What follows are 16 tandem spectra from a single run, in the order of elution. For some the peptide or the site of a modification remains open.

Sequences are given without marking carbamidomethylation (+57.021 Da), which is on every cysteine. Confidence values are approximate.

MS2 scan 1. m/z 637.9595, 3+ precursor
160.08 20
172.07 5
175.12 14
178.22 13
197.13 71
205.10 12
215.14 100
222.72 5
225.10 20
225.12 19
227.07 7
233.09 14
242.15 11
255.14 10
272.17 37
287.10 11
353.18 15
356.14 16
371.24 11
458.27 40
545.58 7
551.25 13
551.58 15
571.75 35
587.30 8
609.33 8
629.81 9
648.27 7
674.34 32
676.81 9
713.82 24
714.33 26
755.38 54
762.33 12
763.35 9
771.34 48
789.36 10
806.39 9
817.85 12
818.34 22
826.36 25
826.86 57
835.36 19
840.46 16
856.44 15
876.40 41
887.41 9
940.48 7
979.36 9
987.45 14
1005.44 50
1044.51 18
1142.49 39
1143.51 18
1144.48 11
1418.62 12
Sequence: EIQN[Deamidated]GNLHESDSESVPR
Estimated probability: 90%
Lower-ranked matches: EIQNGN[Deamidated]LHESDSESVPR [5%]
Same sequence; the site is what is uncertain.
Calculated monoisotopic mass: 1910.8606 Da
From protein: Kinectin (KTN1, Q86UP2)
Protein positions: 66-82
Observed mass: 1910.857 Da
What each peak is (first sequence):
160.08 20 ?
172.07 5 internal GN
175.12 14 y1
178.22 13 ?
197.13 71 internal VP
205.10 12 ?
215.14 100 a2
222.72 5 ?
225.10 20 ?
225.12 19 b2-H2O
227.07 7 ?
233.09 14 ?
242.15 11 internal IQ
255.14 10 y2-NH3
272.17 37 y2
287.10 11 internal N[Deamidated]GN
353.18 15 b3-H2O
356.14 16 ?
371.24 11 y3
458.27 40 y4
545.58 7 ?
551.25 13 ?
551.58 15 ?
571.75 35 y10²⁺
587.30 8 ?
609.33 8 ?
629.81 9 ?
648.27 7 ?
674.34 32 y6
676.81 9 y12-NH3²⁺
713.82 24 y13²⁺
714.33 26 y13²⁺ 13C
755.38 54 ?
762.33 12 ?
763.35 9 ?
771.34 48 y14²⁺
789.36 10 ?
806.39 9 ?
817.85 12 ?
818.34 22 ?
826.36 25 y15-H2O²⁺
826.86 57 y15-NH3²⁺
835.36 19 y15²⁺
840.46 16 ?
856.44 15 ?
876.40 41 y8
887.41 9 ?
940.48 7 ?
979.36 9 ?
987.45 14 ?
1005.44 50 y9
1044.51 18 ?
1142.49 39 y10
1143.51 18 ?
1144.48 11 ?
1418.62 12 ?

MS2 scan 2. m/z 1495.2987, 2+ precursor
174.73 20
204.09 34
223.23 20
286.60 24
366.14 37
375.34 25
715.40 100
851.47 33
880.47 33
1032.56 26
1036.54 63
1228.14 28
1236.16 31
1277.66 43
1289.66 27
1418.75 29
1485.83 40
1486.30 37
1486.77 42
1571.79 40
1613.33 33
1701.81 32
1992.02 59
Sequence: VTSVGNPTIKPHSVPSHTLPSHPVTPSSK via the M+1 peak
Estimated probability: 60%
Observed mass: 2988.583 Da (M+1 peak)
What each peak is:
174.73 20 ?
204.09 34 ?
223.23 20 ?
286.60 24 ?
366.14 37 ?
375.34 25 ?
715.40 100 y7
851.47 33 b9-H2O
880.47 33 ?
1032.56 26 ?
1036.54 63 y10
1228.14 28 ?
1236.16 31 ?
1277.66 43 b25-NH3²⁺
1289.66 27 ?
1418.75 29 ?
1485.83 40 ?
1486.30 37 p-NH3²⁺
1486.77 42 ?
1571.79 40 y15
1613.33 33 ?
1701.81 32 ?
1992.02 59 y19

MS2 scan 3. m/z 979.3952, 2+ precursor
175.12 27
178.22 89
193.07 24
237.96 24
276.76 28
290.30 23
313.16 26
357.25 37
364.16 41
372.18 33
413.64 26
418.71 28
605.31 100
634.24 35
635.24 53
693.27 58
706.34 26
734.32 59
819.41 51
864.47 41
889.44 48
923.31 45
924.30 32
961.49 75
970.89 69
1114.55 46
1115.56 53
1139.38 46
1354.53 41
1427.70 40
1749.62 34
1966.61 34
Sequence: RCSSSDDDTDVDMEGLR
Estimated probability: 85%
Calculated monoisotopic mass: 1956.7789 Da
From protein: Pre-B-cell leukemia transcription factor-interacting protein 1 (PBXIP1, Q96AQ6)
Protein positions: 144-160
Observed mass: 1956.776 Da
What each peak is:
175.12 27 y1
178.22 89 ?
193.07 24 ?
237.96 24 ?
276.76 28 ?
290.30 23 ?
313.16 26 ?
357.25 37 ?
364.16 41 ?
372.18 33 ?
413.64 26 ?
418.71 28 ?
605.31 100 y5
634.24 35 ?
635.24 53 ?
693.27 58 b6
706.34 26 ?
734.32 59 ?
819.41 51 y7
864.47 41 ?
889.44 48 ?
923.31 45 b8
924.30 32 ?
961.49 75 ?
970.89 69 p-NH3²⁺
1114.55 46 ?
1115.56 53 ?
1139.38 46 b10
1354.53 41 ?
1427.70 40 ?
1749.62 34 ?
1966.61 34 ?

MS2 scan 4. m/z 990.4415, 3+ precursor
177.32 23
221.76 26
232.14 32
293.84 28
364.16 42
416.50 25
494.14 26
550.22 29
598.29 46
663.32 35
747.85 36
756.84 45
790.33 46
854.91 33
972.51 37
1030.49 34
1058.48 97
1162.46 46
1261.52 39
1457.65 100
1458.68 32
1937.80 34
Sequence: FPDREENAVHSTEPVVQEN[Deamidated]GDEAGEGR
Estimated probability: 90%
Calculated monoisotopic mass: 2968.3071 Da
From protein: Vigilin (HDLBP, Q00341)
Protein positions: 909-935
Observed mass: 2968.303 Da
What each peak is:
177.32 23 ?
221.76 26 ?
232.14 32 y2
293.84 28 ?
364.16 42 ?
416.50 25 ?
494.14 26 ?
550.22 29 ?
598.29 46 b10²⁺
663.32 35 ?
747.85 36 b13-H2O²⁺
756.84 45 b13²⁺
790.33 46 y8
854.91 33 b15²⁺
972.51 37 ?
1030.49 34 a9
1058.48 97 b9
1162.46 46 y11
1261.52 39 y12
1457.65 100 y14
1458.68 32 ?
1937.80 34 ?

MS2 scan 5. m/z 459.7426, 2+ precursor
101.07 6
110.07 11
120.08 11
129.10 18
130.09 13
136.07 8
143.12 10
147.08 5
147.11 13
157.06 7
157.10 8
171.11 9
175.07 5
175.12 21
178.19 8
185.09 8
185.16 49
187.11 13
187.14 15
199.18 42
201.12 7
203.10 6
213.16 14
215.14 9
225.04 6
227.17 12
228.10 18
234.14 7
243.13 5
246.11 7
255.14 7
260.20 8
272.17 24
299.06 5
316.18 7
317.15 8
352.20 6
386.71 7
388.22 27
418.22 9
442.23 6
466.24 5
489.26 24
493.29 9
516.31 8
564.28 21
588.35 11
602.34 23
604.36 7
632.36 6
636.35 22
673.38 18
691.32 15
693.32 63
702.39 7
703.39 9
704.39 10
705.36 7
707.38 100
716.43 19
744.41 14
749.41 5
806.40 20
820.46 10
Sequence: SSAAIAWGR
Estimated probability: 99%
Calculated monoisotopic mass: 917.4719 Da
From protein: RPE-retinal G protein-coupled receptor (RGR, P47804)
Protein positions: 105-113
Observed mass: 917.471 Da
What each peak is:
101.07 6 ?
110.07 11 ?
120.08 11 ?
129.10 18 ?
130.09 13 ?
136.07 8 ?
143.12 10 ?
147.08 5 a2
147.11 13 ?
157.06 7 b2-H2O
157.10 8 ?
171.11 9 ?
175.07 5 b2
175.12 21 y1
178.19 8 ?
185.09 8 ?
185.16 49 ?
187.11 13 ?
187.14 15 ?
199.18 42 ?
201.12 7 ?
203.10 6 ?
213.16 14 ?
215.14 9 ?
225.04 6 ?
227.17 12 ?
228.10 18 b3-H2O
234.14 7 ?
243.13 5 ?
246.11 7 b3
255.14 7 ?
260.20 8 ?
272.17 24 ?
299.06 5 ?
316.18 7 ?
317.15 8 b4
352.20 6 ?
386.71 7 ?
388.22 27 ?
418.22 9 y3
442.23 6 ?
466.24 5 ?
489.26 24 y4
493.29 9 ?
516.31 8 ?
564.28 21 ?
588.35 11 ?
602.34 23 y5
604.36 7 ?
632.36 6 ?
636.35 22 ?
673.38 18 y6
691.32 15 ?
693.32 63 ?
702.39 7 ?
703.39 9 ?
704.39 10 ?
705.36 7 ?
707.38 100 ?
716.43 19 ?
744.41 14 y7
749.41 5 ?
806.40 20 ?
820.46 10 ?

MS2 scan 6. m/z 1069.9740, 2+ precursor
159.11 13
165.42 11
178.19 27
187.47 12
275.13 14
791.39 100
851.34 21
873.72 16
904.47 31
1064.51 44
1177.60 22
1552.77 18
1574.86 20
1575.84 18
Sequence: SVNNGDCSQLCLPTSETTR
Estimated probability: 60%
Observed mass: 2137.933 Da
What each peak is:
159.11 13 a2
165.42 11 ?
178.19 27 ?
187.47 12 ?
275.13 14 ?
791.39 100 y7
851.34 21 ?
873.72 16 ?
904.47 31 y8
1064.51 44 y9
1177.60 22 y10
1552.77 18 ?
1574.86 20 ?
1575.84 18 ?

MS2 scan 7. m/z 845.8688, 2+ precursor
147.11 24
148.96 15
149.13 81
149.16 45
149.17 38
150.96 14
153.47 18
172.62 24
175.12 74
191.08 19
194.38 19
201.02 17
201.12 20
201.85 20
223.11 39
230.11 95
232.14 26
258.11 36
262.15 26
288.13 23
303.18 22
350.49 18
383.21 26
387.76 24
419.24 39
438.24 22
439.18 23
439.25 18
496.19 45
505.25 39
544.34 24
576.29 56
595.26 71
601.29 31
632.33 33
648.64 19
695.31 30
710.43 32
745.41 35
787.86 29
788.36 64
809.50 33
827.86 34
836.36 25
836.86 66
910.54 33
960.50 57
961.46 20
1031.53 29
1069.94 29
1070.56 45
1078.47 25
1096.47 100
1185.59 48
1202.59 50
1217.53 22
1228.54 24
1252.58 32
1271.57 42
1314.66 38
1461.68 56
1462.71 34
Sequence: DWHGVPGQVDAAMAGR plus an aluminium ion in place of three protons (+23.958 Da), site not determined
Estimated probability: 90%
From protein: Vitronectin (VTN, P04004)
Protein positions: 338-353
Observed mass: 1689.723 Da
What each peak is:
147.11 24 ?
148.96 15 ?
149.13 81 ?
149.16 45 ?
149.17 38 ?
150.96 14 ?
153.47 18 ?
172.62 24 ?
175.12 74 y1
191.08 19 ?
194.38 19 ?
201.02 17 ?
201.12 20 ?
201.85 20 ?
223.11 39 ?
230.11 95 ?
232.14 26 y2
258.11 36 ?
262.15 26 ?
288.13 23 ?
303.18 22 y3
350.49 18 ?
383.21 26 ?
387.76 24 ?
419.24 39 ?
438.24 22 ?
439.18 23 ?
439.25 18 ?
496.19 45 b4
505.25 39 y5
544.34 24 ?
576.29 56 y6
595.26 71 b5
601.29 31 ?
632.33 33 ?
648.64 19 ?
695.31 30 y14²⁺
710.43 32 ?
745.41 35 ?
787.86 29 ?
788.36 64 y15²⁺
809.50 33 ?
827.86 34 ?
836.36 25 ?
836.86 66 p-H2O²⁺
910.54 33 ?
960.50 57 ?
961.46 20 ?
1031.53 29 ?
1069.94 29 ?
1070.56 45 ?
1078.47 25 y11-H2O
1096.47 100 y11
1185.59 48 ?
1202.59 50 ?
1217.53 22 ?
1228.54 24 ?
1252.58 32 y13
1271.57 42 ?
1314.66 38 ?
1461.68 56 ?
1462.71 34 ?

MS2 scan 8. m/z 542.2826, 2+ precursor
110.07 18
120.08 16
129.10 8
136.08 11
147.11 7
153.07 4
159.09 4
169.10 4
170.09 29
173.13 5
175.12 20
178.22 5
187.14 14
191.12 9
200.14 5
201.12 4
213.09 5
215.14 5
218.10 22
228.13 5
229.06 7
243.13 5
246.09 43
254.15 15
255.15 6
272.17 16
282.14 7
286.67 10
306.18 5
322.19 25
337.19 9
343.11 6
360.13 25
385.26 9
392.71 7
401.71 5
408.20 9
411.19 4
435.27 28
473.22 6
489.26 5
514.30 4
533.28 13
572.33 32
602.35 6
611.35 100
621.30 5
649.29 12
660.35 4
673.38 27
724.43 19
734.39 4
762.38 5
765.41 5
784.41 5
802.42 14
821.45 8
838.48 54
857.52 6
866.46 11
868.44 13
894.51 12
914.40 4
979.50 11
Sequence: NMNLPEIPR
Estimated probability: 90%
Calculated monoisotopic mass: 1082.5543 Da
Observed mass: 1082.551 Da
What each peak is:
110.07 18 ?
120.08 16 ?
129.10 8 ?
136.08 11 ?
147.11 7 ?
153.07 4 ?
159.09 4 ?
169.10 4 ?
170.09 29 ?
173.13 5 ?
175.12 20 y1
178.22 5 ?
187.14 14 ?
191.12 9 ?
200.14 5 internal NL-CO
201.12 4 ?
213.09 5 ?
215.14 5 internal EI-CO
218.10 22 a2
228.13 5 internal NL
229.06 7 b2-NH3
243.13 5 internal EI
246.09 43 b2
254.15 15 ?
255.15 6 y2-NH3
272.17 16 y2
282.14 7 ?
286.67 10 ?
306.18 5 y5²⁺
322.19 25 ?
337.19 9 ?
343.11 6 b3-NH3
360.13 25 b3
385.26 9 y3
392.71 7 ?
401.71 5 ?
408.20 9 ?
411.19 4 ?
435.27 28 ?
473.22 6 b4
489.26 5 ?
514.30 4 y4
533.28 13 p-H2O²⁺
572.33 32 ?
602.35 6 ?
611.35 100 y5
621.30 5 ?
649.29 12 ?
660.35 4 ?
673.38 27 ?
724.43 19 y6
734.39 4 ?
762.38 5 ?
765.41 5 ?
784.41 5 ?
802.42 14 ?
821.45 8 y7-NH3
838.48 54 y7
857.52 6 ?
866.46 11 ?
868.44 13 ?
894.51 12 ?
914.40 4 ?
979.50 11 ?

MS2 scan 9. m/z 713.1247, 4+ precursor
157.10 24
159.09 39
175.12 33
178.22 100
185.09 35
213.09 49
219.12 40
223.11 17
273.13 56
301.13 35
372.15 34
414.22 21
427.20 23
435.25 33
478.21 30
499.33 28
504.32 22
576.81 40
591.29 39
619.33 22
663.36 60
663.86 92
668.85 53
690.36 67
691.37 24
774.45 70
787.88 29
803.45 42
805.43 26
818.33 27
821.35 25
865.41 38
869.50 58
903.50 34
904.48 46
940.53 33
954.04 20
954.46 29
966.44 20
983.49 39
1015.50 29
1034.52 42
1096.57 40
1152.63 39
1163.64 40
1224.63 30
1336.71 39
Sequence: LAN[Deamidated]GLHPVPMGPSGALPSPDAPCLPVKR
Estimated probability: 90%
Calculated monoisotopic mass: 2848.4728 Da
From protein: SAM and SH3 domain-containing protein 1 (SASH1, O94885)
Protein positions: 996-1023
Observed mass: 2848.470 Da
What each peak is:
157.10 24 ?
159.09 39 ?
175.12 33 y1
178.22 100 ?
185.09 35 ?
213.09 49 ?
219.12 40 ?
223.11 17 ?
273.13 56 ?
301.13 35 ?
372.15 34 ?
414.22 21 ?
427.20 23 ?
435.25 33 y7²⁺
478.21 30 ?
499.33 28 y4
504.32 22 ?
576.81 40 y10²⁺
591.29 39 ?
619.33 22 ?
663.36 60 ?
663.86 92 ?
668.85 53 y12²⁺
690.36 67 ?
691.37 24 ?
774.45 70 ?
787.88 29 ?
803.45 42 b8
805.43 26 ?
818.33 27 ?
821.35 25 ?
865.41 38 ?
869.50 58 y7
903.50 34 ?
904.48 46 ?
940.53 33 y8
954.04 20 ?
954.46 29 ?
966.44 20 ?
983.49 39 ?
1015.50 29 y20-NH3²⁺
1034.52 42 ?
1096.57 40 ?
1152.63 39 y10
1163.64 40 ?
1224.63 30 ?
1336.71 39 y12

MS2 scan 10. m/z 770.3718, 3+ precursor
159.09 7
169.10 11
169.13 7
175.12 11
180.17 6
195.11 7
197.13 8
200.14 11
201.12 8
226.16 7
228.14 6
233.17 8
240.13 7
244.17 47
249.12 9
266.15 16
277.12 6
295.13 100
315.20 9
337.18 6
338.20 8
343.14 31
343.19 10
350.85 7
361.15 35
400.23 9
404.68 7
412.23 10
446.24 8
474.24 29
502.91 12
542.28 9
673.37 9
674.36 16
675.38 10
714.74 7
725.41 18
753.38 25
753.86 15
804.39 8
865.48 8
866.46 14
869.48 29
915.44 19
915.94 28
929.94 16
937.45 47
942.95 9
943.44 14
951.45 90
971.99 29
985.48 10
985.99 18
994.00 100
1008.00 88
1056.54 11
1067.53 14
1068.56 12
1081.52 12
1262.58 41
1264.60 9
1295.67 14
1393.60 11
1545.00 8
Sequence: TPGRPLSSYGMDSRPPMAIFE
Estimated probability: 85%
Calculated monoisotopic mass: 2308.0980 Da
From protein: Dual specificity mitogen-activated protein kinase kinase 1 (MAP2K1, Q02750)
Protein positions: 292-312
Observed mass: 2308.094 Da
What each peak is:
159.09 7 ?
169.10 11 ?
169.13 7 ?
175.12 11 ?
180.17 6 ?
195.11 7 ?
197.13 8 ?
200.14 11 ?
201.12 8 ?
226.16 7 ?
228.14 6 a3
233.17 8 ?
240.13 7 ?
244.17 47 ?
249.12 9 ?
266.15 16 ?
277.12 6 y2-H2O
295.13 100 y2
315.20 9 ?
337.18 6 ?
338.20 8 ?
343.14 31 ?
343.19 10 ?
350.85 7 ?
361.15 35 ?
400.23 9 ?
404.68 7 ?
412.23 10 b4
446.24 8 ?
474.24 29 ?
502.91 12 ?
542.28 9 ?
673.37 9 ?
674.36 16 ?
675.38 10 ?
714.74 7 ?
725.41 18 ?
753.38 25 b14²⁺
753.86 15 ?
804.39 8 y7
865.48 8 ?
866.46 14 ?
869.48 29 ?
915.44 19 ?
915.94 28 b17²⁺
929.94 16 ?
937.45 47 ?
942.95 9 b18-NH3²⁺
943.44 14 b18-NH3²⁺ 13C
951.45 90 b18²⁺
971.99 29 ?
985.48 10 ?
985.99 18 ?
994.00 100 ?
1008.00 88 b19²⁺
1056.54 11 ?
1067.53 14 ?
1068.56 12 ?
1081.52 12 b20²⁺
1262.58 41 b12
1264.60 9 ?
1295.67 14 ?
1393.60 11 ?
1545.00 8 ?

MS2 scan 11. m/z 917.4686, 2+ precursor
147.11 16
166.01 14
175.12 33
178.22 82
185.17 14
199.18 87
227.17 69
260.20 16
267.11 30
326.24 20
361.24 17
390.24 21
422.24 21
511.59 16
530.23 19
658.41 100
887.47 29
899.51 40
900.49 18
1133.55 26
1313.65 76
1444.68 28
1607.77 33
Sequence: ILYMTD[Dehydrated]EVNDPSLTIK
Estimated probability: 40%
Lower-ranked matches: ILYMT[Dehydrated]DEVNDPSLTIK [35%]; ILYMTDE[Dehydrated]VNDPSLTIK [15%]
Same sequence; the site is what is uncertain.
From protein: Cytochrome c oxidase subunit 2 (MT-CO2, P00403)
Protein positions: 83-98
Observed mass: 1832.923 Da
What each peak is (first sequence):
147.11 16 y1
166.01 14 ?
175.12 33 ?
178.22 82 ?
185.17 14 ?
199.18 87 a2
227.17 69 b2
260.20 16 y2
267.11 30 ?
326.24 20 ?
361.24 17 y3
390.24 21 b3
422.24 21 ?
511.59 16 ?
530.23 19 ?
658.41 100 y6
887.47 29 y8
899.51 40 ?
900.49 18 ?
1133.55 26 ?
1313.65 76 y12
1444.68 28 y13
1607.77 33 y14

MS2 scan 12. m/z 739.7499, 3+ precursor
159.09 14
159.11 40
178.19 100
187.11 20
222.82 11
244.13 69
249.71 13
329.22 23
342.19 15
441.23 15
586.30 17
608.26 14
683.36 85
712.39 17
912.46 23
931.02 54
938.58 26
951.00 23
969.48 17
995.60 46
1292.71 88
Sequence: SVGLPETLKPLISAQPPQWR
Estimated probability: 90%
Calculated monoisotopic mass: 2216.2317 Da
From protein: KICSTOR complex protein SZT2 (SZT2, Q5T011)
Protein positions: 1104-1123
Observed mass: 2216.228 Da
What each peak is:
159.09 14 imm. W
159.11 40 a2
178.19 100 ?
187.11 20 b2
222.82 11 ?
244.13 69 b3
249.71 13 ?
329.22 23 ?
342.19 15 y5²⁺
441.23 15 internal LPET
586.30 17 y4
608.26 14 ?
683.36 85 y5
712.39 17 ?
912.46 23 ?
931.02 54 y16²⁺
938.58 26 ?
951.00 23 ?
969.48 17 y8
995.60 46 ?
1292.71 88 y11

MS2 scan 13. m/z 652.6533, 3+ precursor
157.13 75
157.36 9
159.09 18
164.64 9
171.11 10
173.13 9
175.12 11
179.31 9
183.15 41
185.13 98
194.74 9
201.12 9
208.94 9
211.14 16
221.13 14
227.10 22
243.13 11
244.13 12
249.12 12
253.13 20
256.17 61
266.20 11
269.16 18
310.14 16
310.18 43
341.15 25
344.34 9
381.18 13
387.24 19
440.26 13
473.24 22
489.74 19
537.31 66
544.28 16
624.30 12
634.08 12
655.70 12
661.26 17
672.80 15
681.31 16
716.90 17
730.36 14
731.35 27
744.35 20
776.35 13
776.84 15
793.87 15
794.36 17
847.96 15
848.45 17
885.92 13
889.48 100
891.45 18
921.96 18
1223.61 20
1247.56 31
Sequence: LAALPENPPAIDWAYYK, carrying an aluminium ion in place of three protons (+23.958 Da) at an undetermined site
Estimated probability: 90%
From protein: ATP synthase peripheral stalk subunit d, mitochondrial (ATP5PD, O75947)
Protein positions: 42-58
Observed mass: 1954.938 Da
What each peak is:
157.13 75 a2
157.36 9 ?
159.09 18 imm. W
164.64 9 ?
171.11 10 ?
173.13 9 ?
175.12 11 ?
179.31 9 ?
183.15 41 ?
185.13 98 b2
194.74 9 ?
201.12 9 ?
208.94 9 ?
211.14 16 ?
221.13 14 ?
227.10 22 ?
243.13 11 ?
244.13 12 ?
249.12 12 ?
253.13 20 ?
256.17 61 b3
266.20 11 ?
269.16 18 ?
310.14 16 ?
310.18 43 y2
341.15 25 internal PEN
344.34 9 ?
381.18 13 ?
387.24 19 ?
440.26 13 ?
473.24 22 y3
489.74 19 ?
537.31 66 ?
544.28 16 y4
624.30 12 ?
634.08 12 ?
655.70 12 ?
661.26 17 ?
672.80 15 y11-NH3²⁺
681.31 16 y11²⁺
716.90 17 ?
730.36 14 y5
731.35 27 ?
744.35 20 ?
776.35 13 ?
776.84 15 ?
793.87 15 ?
794.36 17 y13²⁺
847.96 15 ?
848.45 17 ?
885.92 13 ?
889.48 100 ?
891.45 18 ?
921.96 18 ?
1223.61 20 ?
1247.56 31 ?

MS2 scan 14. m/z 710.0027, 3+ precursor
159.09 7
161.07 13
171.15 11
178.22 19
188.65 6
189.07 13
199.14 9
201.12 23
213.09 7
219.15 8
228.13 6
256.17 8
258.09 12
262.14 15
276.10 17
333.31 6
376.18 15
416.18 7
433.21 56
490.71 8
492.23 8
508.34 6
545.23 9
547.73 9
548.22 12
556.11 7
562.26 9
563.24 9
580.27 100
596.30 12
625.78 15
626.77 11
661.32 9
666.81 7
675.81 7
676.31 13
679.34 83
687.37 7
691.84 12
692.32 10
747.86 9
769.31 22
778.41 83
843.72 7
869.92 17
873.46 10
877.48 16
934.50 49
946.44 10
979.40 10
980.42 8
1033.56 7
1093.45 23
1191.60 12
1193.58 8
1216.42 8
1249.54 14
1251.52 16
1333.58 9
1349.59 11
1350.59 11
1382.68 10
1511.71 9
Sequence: GMSLNLEPDNVGVVVFGNDK + an aluminium ion in place of three protons (+23.958 Da) (site open)
Estimated probability: 90%
From protein: ATP synthase F(1) complex subunit alpha, mitochondrial (ATP5F1A, P25705)
Protein positions: 104-123
Observed mass: 2126.986 Da
What each peak is:
159.09 7 ?
161.07 13 a2
171.15 11 internal VV-CO
178.22 19 ?
188.65 6 ?
189.07 13 b2
199.14 9 internal VV
201.12 23 internal SL
213.09 7 ?
219.15 8 ?
228.13 6 internal LN
256.17 8 internal VGV
258.09 12 b3-H2O
262.14 15 y2
276.10 17 b3
333.31 6 ?
376.18 15 y3
416.18 7 y4-NH3
433.21 56 y4
490.71 8 ?
492.23 8 ?
508.34 6 ?
545.23 9 ?
547.73 9 ?
548.22 12 ?
556.11 7 ?
562.26 9 y5-H2O
563.24 9 y5-NH3
580.27 100 y5
596.30 12 ?
625.78 15 ?
626.77 11 ?
661.32 9 ?
666.81 7 ?
675.81 7 ?
676.31 13 ?
679.34 83 y6
687.37 7 ?
691.84 12 ?
692.32 10 y13²⁺
747.86 9 ?
769.31 22 ?
778.41 83 y7
843.72 7 ?
869.92 17 ?
873.46 10 ?
877.48 16 y8
934.50 49 y9
946.44 10 ?
979.40 10 ?
980.42 8 ?
1033.56 7 y10
1093.45 23 ?
1191.60 12 ?
1193.58 8 ?
1216.42 8 ?
1249.54 14 ?
1251.52 16 b12
1333.58 9 b13-NH3
1349.59 11 ?
1350.59 11 b13
1382.68 10 ?
1511.71 9 ?

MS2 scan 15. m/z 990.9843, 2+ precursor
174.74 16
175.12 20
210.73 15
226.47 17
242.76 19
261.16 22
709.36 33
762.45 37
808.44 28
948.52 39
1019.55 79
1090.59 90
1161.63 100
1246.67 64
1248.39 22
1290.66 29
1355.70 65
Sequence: FLSDNNEAAAADVLEFVR
Estimated probability: 90%
Calculated monoisotopic mass: 1979.9589 Da
From protein: Coatomer subunit beta (COPB1, P53618)
Protein positions: 408-425
Observed mass: 1979.954 Da
What each peak is:
174.74 16 ?
175.12 20 y1
210.73 15 ?
226.47 17 ?
242.76 19 ?
261.16 22 b2
709.36 33 ?
762.45 37 y6
808.44 28 ?
948.52 39 y8
1019.55 79 y9
1090.59 90 y10
1161.63 100 y11
1246.67 64 ?
1248.39 22 ?
1290.66 29 y12
1355.70 65 ?

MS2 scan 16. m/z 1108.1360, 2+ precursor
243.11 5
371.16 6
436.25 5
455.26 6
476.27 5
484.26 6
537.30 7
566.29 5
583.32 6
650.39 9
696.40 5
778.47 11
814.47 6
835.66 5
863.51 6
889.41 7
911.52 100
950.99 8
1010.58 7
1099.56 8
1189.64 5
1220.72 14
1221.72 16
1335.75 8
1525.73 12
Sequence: LVNQQLLADPLVPPQLTIKD
Estimated probability: 90%
Calculated monoisotopic mass: 2214.2624 Da
From protein: NADH-ubiquinone oxidoreductase 75 kDa subunit, mitochondrial (NDUFS1, P28331)
Protein positions: 674-693
Observed mass: 2214.257 Da
What each peak is:
243.11 5 internal NQ
371.16 6 internal NQQ
436.25 5 internal PPQL
455.26 6 b4
476.27 5 y4
484.26 6 ?
537.30 7 internal PPQLT
566.29 5 b5-NH3
583.32 6 b5
650.39 9 internal PPQLTI
696.40 5 b6
778.47 11 ?
814.47 6 y7
835.66 5 ?
863.51 6 b8-NH3
889.41 7 ?
911.52 100 y8
950.99 8 ?
1010.58 7 y9
1099.56 8 ?
1189.64 5 ?
1220.72 14 y11
1221.72 16 y11 13C
1335.75 8 y12
1525.73 12 ?

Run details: organism=Homo sapiens. The enzyme used for digestion was trypsin. The mass spectrometer used for acquisition was Orbitrap Fusion Lumos.